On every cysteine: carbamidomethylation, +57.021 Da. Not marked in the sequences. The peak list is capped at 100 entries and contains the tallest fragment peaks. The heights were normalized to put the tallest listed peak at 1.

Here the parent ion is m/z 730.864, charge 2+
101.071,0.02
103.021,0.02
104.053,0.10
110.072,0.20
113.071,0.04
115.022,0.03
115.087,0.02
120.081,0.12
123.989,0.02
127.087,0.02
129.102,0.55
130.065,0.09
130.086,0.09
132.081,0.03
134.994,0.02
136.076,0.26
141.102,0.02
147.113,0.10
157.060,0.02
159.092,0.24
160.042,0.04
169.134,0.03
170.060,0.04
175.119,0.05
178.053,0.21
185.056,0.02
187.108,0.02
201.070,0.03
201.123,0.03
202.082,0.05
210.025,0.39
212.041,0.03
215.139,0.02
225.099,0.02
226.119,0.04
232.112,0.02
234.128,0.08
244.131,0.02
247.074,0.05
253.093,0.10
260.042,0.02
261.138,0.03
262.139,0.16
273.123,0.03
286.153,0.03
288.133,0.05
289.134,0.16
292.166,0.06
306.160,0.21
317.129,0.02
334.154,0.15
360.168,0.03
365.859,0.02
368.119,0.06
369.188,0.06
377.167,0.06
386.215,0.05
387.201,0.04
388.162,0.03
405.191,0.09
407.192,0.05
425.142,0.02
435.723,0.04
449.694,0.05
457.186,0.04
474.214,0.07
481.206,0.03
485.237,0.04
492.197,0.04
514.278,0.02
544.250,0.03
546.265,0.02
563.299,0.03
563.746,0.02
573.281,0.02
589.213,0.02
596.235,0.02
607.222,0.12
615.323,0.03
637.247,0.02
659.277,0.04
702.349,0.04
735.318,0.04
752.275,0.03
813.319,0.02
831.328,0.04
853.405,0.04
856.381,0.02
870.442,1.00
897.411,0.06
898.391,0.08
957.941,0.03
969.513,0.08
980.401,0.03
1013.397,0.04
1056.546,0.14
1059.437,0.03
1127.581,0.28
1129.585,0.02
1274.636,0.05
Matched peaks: 175.12 y1+ +R; 386.22 y3+ +PN; 514.28 y4+ +Q; 615.32 y5+ +T; 702.35 y6+ +S; 387.20 y7++ +A; 870.44 y8+ +P; 435.72 y8++; 969.51 y9+ +V; 1056.55 y10+ +S; 1127.58 y11+ +A; 1274.64 y12+ +F; 334.15 b2+ +WF; 405.19 b3+ +A; 369.19 y3-NH3+; 853.41 y8-NH3+; 474.21 b4-H2O+; 573.28 b5-H2O+; 306.16 a2+; 485.24 internal PASTQ; 101.07 immonium Q; 120.08 immonium F; 159.09 immonium W
Ranking: {"WFASVPASTQPNR": "good, 90%"}
Elemental formula: C66H97N19O19 | Theoretical neutral mass: 1459.7208 Da | Order not fixed by the main ion series: P11-N12

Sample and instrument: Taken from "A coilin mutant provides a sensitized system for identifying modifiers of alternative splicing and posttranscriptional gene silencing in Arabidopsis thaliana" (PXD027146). Biological source: Arabidopsis thaliana. Recorded for this sample: strain: Col-0; material: seedlings; time: 2 weeks old. Proteins were subjected to digestion with trypsin. Instrument: Q Exactive; fragmentation: HCD.